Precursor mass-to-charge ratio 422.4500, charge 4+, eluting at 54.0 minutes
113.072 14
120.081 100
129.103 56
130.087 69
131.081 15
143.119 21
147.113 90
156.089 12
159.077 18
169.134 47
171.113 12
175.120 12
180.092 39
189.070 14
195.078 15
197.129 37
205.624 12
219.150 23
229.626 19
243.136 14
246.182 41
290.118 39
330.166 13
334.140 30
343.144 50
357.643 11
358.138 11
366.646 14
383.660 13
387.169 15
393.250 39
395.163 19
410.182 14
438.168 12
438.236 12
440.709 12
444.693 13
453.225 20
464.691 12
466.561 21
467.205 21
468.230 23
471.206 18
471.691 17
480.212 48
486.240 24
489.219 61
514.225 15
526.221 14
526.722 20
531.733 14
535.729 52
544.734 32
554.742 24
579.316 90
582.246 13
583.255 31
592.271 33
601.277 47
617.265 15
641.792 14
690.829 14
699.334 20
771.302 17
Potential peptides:
1. MGTPVLEAVGDGEFVK and a calcium ion in place of two protons (+37.947 Da), position not fixed by the fragments (90%)
Protein match: Phosphoenolpyruvate carboxykinase, cytosolic [GTP] (PCK1, P35558) | Species: Homo sapiens | Observed mass: 1685.771 Da
Explained peaks: 120.081 immonium F, 147.113 y1, 579.316 y5, 130.087 y1-NH3, 129.103 y1-H2O, 535.729 y10-H2O++, 480.212 y9++, 601.277 y11++, 246.182 y2, 393.250 y3, 290.118 b3, 197.129 y3++, 592.271 y11-H2O++, 544.734 y10++, 334.140 int(GEF), 486.240 b5, 468.230 b5-H2O, 143.119 int(AV-CO), 699.334 y13++, 395.163 y7++, 159.077 int(GT), 471.206 y9-H2O++, 771.302 y7-H2O, 131.081 int(GT-CO), 387.169 b4, 366.646 y6++, 189.070 b2, 690.829 y13-NH3++, 243.136 int(LE), 444.693 y8++, 171.113 int(AV), 358.138 y6-NH3++, 357.643 y6-H2O++

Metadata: Taxon: Homo sapiens. The protein sample was treated with trypsin for digestion. The spectra come from Q Exactive, and fragmentation was by HCD.